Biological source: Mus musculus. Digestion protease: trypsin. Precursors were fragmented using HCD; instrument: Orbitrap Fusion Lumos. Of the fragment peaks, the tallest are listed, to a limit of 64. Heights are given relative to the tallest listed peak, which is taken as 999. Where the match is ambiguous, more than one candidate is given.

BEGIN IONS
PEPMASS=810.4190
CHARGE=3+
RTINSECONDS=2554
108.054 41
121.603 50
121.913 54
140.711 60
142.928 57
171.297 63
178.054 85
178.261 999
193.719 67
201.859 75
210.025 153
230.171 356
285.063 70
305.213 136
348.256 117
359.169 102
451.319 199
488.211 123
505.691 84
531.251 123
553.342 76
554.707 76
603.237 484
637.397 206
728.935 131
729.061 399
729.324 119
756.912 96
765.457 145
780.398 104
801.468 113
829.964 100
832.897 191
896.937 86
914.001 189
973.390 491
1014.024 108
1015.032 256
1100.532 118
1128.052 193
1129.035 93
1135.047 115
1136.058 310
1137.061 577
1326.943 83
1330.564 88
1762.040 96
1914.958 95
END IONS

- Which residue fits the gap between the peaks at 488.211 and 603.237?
  gap=115.026; residue=aspartate (D); residue mass=115.027

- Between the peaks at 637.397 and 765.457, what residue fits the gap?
  The residue mass of glutamine (Q) is 128.059, which matches the gap of 128.060.

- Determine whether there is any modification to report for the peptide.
  Yes, it is modified: acetylation on the N-terminus, a TMTpro tag on K12 and a TMTpro tag on K15.

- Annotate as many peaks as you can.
  y1 +K(+304.21): 451.319
y2 +W: 637.397
y3 +Q: 765.457
y6++ +QMK(+304.21): 728.935
y8++ +SD: 829.964
y10++ +PA: 914.001
y13+++ +SRD: 729.061
b4: 488.211
b5 +D: 603.237
b9: 973.390
b12++ +QMK(+304.21): 832.897
b13++ +Q: 896.937
DSR internal: 359.169
intact tag: 305.213

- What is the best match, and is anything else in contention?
  (+42.01)-SDSRDPASDQMK(+304.21)QWK(+304.21)
Confidence: 0.99